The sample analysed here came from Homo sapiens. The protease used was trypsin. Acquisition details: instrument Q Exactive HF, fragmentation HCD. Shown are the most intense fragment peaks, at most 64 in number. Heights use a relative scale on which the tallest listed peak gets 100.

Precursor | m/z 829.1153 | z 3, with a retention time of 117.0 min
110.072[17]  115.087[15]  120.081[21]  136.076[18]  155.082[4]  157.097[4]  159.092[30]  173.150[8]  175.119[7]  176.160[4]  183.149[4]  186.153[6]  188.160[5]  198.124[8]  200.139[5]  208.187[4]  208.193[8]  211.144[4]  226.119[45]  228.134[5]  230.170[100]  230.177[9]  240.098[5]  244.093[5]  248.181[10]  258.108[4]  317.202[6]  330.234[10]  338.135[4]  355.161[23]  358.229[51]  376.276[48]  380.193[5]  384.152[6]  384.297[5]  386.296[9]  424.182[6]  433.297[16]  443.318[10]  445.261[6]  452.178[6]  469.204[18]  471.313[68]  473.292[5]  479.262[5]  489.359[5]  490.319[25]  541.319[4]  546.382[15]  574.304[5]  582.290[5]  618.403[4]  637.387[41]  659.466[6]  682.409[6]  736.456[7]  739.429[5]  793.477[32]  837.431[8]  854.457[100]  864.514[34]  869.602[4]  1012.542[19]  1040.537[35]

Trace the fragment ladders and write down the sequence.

The neutral mass calculated from the precursor m/z 829.1153 and charge 3+ is 2484.324 Da.

From the C-terminus, the y series, with water plus one proton (19.018) as its origin:
y1 376.276: +357.258 = K(+229.16)
y2 490.319: +114.043 = N
y3 637.387: +147.068 = F
y4 736.456: +99.069 = V
y5 793.477: +57.021 = G
y6 864.514: +71.037 = A
From the last y ion up to MH+: 1620.82 = a gap, not read here

b-ion series, N-terminus onward, starting at 1.007 (a proton):
b1 358.229: +357.222 = Q with the terminal +229.16
b2 471.313: +113.084 = L/I
b4 682.409: +211.096 = a mass that would fit N + P
b5 739.429: +57.020 = G
b6 854.457: +115.028 = D
b7 1040.537: +186.080 = W

Given the precursor mass, the b ion at 1040.537 and the y ion at 864.514 break bonds that are 581.29 apart: a gap, not read here

Putting the steps together: (tmt)-QL{211.096}GDW{581.29}AGVFNK(tmt). This is not a full sequence. Leu and Ile weigh the same, so both are written L.

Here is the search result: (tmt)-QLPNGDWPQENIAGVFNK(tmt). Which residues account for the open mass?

211.096 Da is PN, whose residues add up to 211.096.
581.29 Da is PQENI, whose residues add up to 581.281.
Whole peptide: calculated 2484.317 Da, measured 2484.324.

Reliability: very strong
Assigned peaks: 120.081 [F immonium], 157.097 [internal GV], 159.092 [W immonium], 183.149 [internal LP-CO], 198.124 [internal PQ-CO], 200.139 [internal NI-CO], 211.144 [internal LP], 226.119 [internal PQ], 228.134 [internal NI], 230.170 [intact tag], 240.098 [internal QE-H2O], 244.093 [internal EN], 258.108 [internal QE], 330.234 [a1], 355.161 [internal PQE], 358.229 [b1], 376.276 [y1], 384.152 [internal PNGD], 443.318 [a2], 469.204 [internal PQEN], 471.313 [b2], 473.292 [y2-NH3], 490.319 [y2], 582.290 [internal PQENI], 637.387 [y3], 682.409 [b4], 736.456 [y4], 739.429 [b5], 793.477 [y5], 837.431 [b6-NH3], 854.457 [b6], 864.514 [y6], 1012.542 [a7], 1040.537 [b7]